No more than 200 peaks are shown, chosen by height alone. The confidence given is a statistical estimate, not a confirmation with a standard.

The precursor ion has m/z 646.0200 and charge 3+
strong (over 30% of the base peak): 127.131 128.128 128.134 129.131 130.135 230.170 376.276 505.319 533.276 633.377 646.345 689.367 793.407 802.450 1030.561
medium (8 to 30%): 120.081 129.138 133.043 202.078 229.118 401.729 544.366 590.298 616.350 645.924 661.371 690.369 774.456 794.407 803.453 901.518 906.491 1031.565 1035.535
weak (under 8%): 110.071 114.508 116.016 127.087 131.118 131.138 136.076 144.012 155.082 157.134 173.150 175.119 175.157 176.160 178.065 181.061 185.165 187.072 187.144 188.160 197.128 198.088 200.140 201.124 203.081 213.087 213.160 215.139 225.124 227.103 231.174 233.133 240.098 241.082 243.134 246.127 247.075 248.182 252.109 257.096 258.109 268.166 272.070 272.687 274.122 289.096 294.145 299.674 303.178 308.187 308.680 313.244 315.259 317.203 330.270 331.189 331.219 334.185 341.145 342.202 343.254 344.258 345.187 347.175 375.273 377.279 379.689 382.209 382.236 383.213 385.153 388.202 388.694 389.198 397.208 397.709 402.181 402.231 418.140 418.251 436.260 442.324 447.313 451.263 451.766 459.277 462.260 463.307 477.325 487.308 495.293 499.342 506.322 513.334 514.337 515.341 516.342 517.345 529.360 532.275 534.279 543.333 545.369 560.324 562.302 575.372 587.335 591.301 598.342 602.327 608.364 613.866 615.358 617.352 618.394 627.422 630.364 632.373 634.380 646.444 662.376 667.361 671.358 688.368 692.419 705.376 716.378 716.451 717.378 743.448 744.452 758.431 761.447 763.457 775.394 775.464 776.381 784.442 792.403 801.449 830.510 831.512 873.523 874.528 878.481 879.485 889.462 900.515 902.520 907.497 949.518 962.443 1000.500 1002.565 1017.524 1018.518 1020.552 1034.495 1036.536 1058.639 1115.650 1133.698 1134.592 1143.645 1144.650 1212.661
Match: (tmt)-STN(deam)GVLVELC(cam)QEK(tmt)
Chance of being right: 0.99
Elemental formula: C77[13C]8H144N18[15N]2O28S
Calculated monoisotopic mass: 1935.0389 Da
Mass error: -0.4 ppm
Bonds covered: 12 of 12
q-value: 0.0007
Neutral mass: 1935.038 Da
Peaks accounted for: 376.276 = y1+ | 505.319 = y2+ | 633.377 = y3+ | 793.407 = y4+ | 397.208 = y4++ | 906.491 = y5+ | 1035.535 = y6+ | 317.203 = b1+ | 418.251 = b2+ | 533.276 = b3+ | 590.298 = b4+ | 689.367 = b5+ | 802.450 = b6+ | 901.518 = b7+ | 1030.561 = b8+ | 1143.645 = b9+ | 487.308 = y2-H2O+ | 616.350 = y3-NH3+ | 308.187 = y3-H2O++ | 308.680 = y3-NH3++ | 775.394 = y4-H2O+ | 776.381 = y4-NH3+ | 388.202 = y4-H2O++ | 388.694 = y4-NH3++ | 889.462 = y5-NH3+ | 1017.524 = y6-H2O+ | 671.358 = b5-H2O+ | 784.442 = b6-H2O+ | 562.302 = a4+ | 661.371 = a5+ | 774.456 = a6+ | 873.523 = a7+ | 1002.565 = a8+ | 1115.650 = a9+ | 185.165 = internal VL-CO | 201.124 = internal VE-CO | 213.160 = internal VL | 215.139 = internal EL-CO | 225.124 = internal EL-H2O | 229.118 = internal VE | 240.098 = internal QE-H2O | 243.134 = internal EL | 246.127 = internal LC(cam)-CO | 258.109 = internal QE | 274.122 = internal LC(cam) | 289.096 = internal C(cam)Q | 342.202 = internal LVE | 402.181 = internal LC(cam)Q | 418.140 = internal C(cam)QE | 133.043 = imm(C(cam)) | 230.170 = cleaved tag | 127.131 = reporter | 128.128 = reporter | 128.134 = reporter | 129.131 = reporter | 129.138 = reporter | 130.135 = reporter | 131.138 = reporter | 231.174 = cleaved tag 13C | 377.279 = y1+ 13C | 389.198 = y4-NH3++ 13C | 397.709 = y4++ 13C | 506.322 = y2+ 13C | 534.279 = b3+ 13C | 591.301 = b4+ 13C | 617.352 = y3-NH3+ 13C | 634.380 = y3+ 13C | 662.376 = a5+ 13C | 690.369 = b5+ 13C | 775.464 = a6+ 13C | 794.407 = y4+ 13C | 803.453 = b6+ 13C | 874.528 = a7+ 13C | 902.520 = b7+ 13C | 907.497 = y5+ 13C | 1031.565 = b8+ 13C | 1036.536 = y6+ 13C | 1144.650 = b9+ 13C

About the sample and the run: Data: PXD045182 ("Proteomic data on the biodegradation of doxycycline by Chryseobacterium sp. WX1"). The sample analysed here came from Chryseobacterium sp. P567. A doxycycline-degrading bacterium, Chryseobacterium sp. WX1, was studied to understand the molecular basis of doxycycline degradation. Cells were grown in triplicate in degradation medium with or without doxycycline (50 mg/L) for 24 h, and proteomes were compared by TMT-labelled quantitative proteomics, with the pooled TMT sample fractionated into 14 runs. Recorded for this sample: strain: WX1; material: cells; time: 24 h; medium: doxycycline degradation medium. Cleaved with trypsin. Note that the data were acquired on Orbitrap Exploris 480 with HCD fragmentation.